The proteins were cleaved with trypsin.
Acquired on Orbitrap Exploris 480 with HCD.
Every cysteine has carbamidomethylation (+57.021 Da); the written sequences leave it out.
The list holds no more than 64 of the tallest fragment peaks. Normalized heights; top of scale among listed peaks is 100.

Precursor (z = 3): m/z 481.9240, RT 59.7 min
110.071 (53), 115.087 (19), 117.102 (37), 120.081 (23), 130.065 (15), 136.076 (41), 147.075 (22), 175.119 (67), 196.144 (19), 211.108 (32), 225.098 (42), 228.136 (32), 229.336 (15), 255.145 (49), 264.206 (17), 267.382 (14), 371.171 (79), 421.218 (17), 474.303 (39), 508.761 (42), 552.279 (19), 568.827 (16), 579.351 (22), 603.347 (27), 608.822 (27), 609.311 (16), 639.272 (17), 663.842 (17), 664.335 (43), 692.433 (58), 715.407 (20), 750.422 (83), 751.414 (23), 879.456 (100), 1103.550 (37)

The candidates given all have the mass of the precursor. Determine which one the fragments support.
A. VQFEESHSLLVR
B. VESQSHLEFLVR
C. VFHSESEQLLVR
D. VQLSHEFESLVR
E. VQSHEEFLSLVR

Chosen: D (VQLSHEFESLVR).

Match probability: 99%
Labelled peaks: y1+ at 175.119 | y4+ at 474.303 | y5+ at 603.347 | y6+ at 750.422 | y7+ at 879.456 | y8++ at 508.761 | y9+ at 1103.550 | y9++ at 552.279 | y10++ at 608.822 | b2+ at 228.136 | b7++ at 421.218 | y11-H2O++ at 663.842 | y11-NH3++ at 664.335 | b2-NH3+ at 211.108 | int(SH) at 225.098 | H immonium at 110.071 | F immonium at 120.081